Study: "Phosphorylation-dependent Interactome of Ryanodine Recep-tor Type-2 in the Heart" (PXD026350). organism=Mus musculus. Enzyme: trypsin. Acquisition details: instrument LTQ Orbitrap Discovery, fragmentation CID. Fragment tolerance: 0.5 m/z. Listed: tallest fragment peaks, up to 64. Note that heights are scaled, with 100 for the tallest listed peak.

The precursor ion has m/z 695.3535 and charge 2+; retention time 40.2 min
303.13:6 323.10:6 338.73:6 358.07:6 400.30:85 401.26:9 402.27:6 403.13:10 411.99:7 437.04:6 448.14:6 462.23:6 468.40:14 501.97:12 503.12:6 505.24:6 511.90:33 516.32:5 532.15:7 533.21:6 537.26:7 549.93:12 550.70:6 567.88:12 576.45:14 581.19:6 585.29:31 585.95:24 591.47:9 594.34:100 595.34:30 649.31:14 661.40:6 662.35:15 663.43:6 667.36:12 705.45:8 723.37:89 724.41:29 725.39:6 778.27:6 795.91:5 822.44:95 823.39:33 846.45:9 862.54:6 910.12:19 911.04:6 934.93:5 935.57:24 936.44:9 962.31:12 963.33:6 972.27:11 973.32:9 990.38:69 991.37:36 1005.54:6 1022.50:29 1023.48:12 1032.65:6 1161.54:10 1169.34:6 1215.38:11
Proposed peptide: GYFSLVEH(cam)PQR (high)
PTMs: carbamidomethylation on H8 | Monoisotopic mass: 1388.6837 Da | Mass error: +6.3 ppm | Taxon: Mus musculus | Neutral mass: 1388.692 Da | Order taken from the database: G1-Y2, Q10-R11
Peaks accounted for:
y2: 303.13
y3: 400.30
y3 13C: 401.26
y7^2: 468.40
y8^2: 511.90
y9-18^2 or y4-18: 576.45
y9^2: 585.29
y4: 594.34
y4 13C: 595.34
b6-18: 649.31
b6: 667.36
y5-18: 705.45
y5: 723.37
y5 13C: 724.41
y6: 822.44
y6 13C: 823.39
y7: 935.57
y7 13C: 936.44
b8: 990.38
b8 13C: 991.37
y8-17: 1005.54
y8: 1022.50
y8 13C: 1023.48